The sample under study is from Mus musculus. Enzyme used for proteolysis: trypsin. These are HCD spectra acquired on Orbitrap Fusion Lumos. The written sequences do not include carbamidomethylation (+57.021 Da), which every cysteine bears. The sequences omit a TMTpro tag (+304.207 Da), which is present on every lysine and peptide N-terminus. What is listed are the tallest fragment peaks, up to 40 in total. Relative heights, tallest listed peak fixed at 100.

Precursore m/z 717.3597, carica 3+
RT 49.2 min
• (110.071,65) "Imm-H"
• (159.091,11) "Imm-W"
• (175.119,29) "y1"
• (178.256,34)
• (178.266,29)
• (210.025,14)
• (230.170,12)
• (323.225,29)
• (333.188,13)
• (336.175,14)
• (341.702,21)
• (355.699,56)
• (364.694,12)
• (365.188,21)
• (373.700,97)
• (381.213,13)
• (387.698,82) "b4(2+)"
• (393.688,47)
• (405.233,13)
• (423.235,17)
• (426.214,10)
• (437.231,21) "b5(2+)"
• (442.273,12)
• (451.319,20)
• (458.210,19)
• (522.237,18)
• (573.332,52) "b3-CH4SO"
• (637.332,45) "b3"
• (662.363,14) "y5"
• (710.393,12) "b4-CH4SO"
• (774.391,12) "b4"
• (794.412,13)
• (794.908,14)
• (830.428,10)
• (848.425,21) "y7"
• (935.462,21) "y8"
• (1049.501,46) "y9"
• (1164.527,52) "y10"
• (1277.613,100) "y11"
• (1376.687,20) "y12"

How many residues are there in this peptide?
16 residues in total.

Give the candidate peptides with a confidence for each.
  M[+15.9949]ANHVLDNSGEWSLTR - 0.99

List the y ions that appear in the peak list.
y1, y5, y7, y8, y9, y10, y11 and y12.

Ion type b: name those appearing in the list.
b3, b4 and b5.